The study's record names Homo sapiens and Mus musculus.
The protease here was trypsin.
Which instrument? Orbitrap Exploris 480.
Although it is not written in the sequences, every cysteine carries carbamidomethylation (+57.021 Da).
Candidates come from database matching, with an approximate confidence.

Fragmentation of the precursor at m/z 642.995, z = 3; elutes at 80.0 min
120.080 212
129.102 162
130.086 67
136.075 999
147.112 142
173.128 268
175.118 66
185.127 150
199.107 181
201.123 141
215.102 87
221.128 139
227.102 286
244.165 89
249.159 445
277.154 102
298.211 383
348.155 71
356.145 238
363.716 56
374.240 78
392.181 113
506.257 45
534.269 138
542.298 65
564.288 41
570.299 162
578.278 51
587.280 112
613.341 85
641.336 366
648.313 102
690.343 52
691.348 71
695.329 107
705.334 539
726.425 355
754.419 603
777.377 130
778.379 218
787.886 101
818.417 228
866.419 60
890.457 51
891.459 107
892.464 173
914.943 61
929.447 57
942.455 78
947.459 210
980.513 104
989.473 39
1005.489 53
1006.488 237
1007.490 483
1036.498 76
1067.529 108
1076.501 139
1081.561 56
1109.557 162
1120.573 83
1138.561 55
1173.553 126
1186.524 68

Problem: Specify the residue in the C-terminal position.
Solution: Lysine [K].

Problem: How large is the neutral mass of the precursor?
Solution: First m/z − 1.00728, then × 3: 1925.963 Da.

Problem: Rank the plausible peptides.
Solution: GNRLEALPEELGNCGGLK
Assignment confidence: 0.99

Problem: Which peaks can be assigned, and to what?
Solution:
129.102: y1-H2O
130.086: y1-NH3
147.112: y1
356.145: PEE internal
374.240: y4
534.269: y5
570.299: b5
578.278: y11-H2O++
587.280: y11++
613.341: a6
641.336: b6
648.313: y6
705.334: y7
726.425: a7
754.419: b7
777.377: b14++
818.417: y8
929.447: y9-H2O
947.459: y9
980.513: b9
1076.501: y10
1081.561: a10
1109.557: b10
1173.553: y11

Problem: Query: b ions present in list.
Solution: b5, b6, b7, b9, b10 and b14.

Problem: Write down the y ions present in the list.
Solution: y1, y4, y5, y6, y7, y8, y9, y10 and y11.

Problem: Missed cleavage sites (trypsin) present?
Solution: 1, namely after R3.

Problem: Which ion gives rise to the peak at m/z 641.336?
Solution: That peak, m/z 641.336, is b6: the first 6 residues (GNRLEA), charge 1+.